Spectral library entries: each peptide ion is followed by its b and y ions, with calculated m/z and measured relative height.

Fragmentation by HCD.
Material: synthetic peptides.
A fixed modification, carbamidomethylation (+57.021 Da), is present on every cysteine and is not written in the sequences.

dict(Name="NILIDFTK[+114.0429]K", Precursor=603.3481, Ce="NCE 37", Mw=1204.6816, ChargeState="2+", mzs=np.array([147.113,228.134,341.218,389.251,490.298,637.367,752.394,865.478,978.562]), intensities=np.array([4,100,42,73,44,49,73,59,60]), ann=["y1","b2","b3","y2","y3","y4","y5","y6","y7"])

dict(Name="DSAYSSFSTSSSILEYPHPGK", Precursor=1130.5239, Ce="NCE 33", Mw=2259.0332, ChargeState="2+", mzs=np.array([147.113,203.066,204.134,274.103,301.187,437.167,438.246,524.199,535.299,611.231,698.362,758.299,827.405,845.331,940.489,1053.573,1140.605,1227.637,1314.669,1415.717,1502.749,1649.817,1823.881]), intensities=np.array([4,4,11,30,100,24,19,10,87,8,52,9,26,2,46,18,22,24,37,23,29,11,4]), ann=["y1","b2","y2","b3","y3","b4","y4","b5","y5","b6","y6","b7","y7","b8","y8","y9","y10","y11","y12","y13","y14","y15","y17"])

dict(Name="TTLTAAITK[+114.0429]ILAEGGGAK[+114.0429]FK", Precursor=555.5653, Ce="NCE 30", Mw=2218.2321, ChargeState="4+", mzs=np.array([147.113,203.103,294.181,304.182,316.187,332.692,361.203,389.714,417.234,454.235,488.271,489.754,536.319,546.296,559.309,602.838,607.356,664.378,672.393,721.399,723.907,774.431,778.421,830.973,866.491,902.010,907.463,952.534,978.500,1015.578,1091.584,1204.668]), intensities=np.array([15,48,23,10,6,20,23,36,7,11,7,18,39,11,26,13,18,33,12,39,30,67,100,18,23,18,37,10,43,5,26,15]), ann=["y1","b2","y2","y4(2+)","b3","y5(2+)","y6(2+)","y7(2+)","b4","y8(2+)","b5","y9(2+)","y3","y10(2+)","b6","y11(2+)","y4","y5","b7","y6","y12(2+)","y13(2+)","y7","y14(2+)","y15(2+)","y16(2+)","y8","y17(2+)","y9","b9","y10","y11"])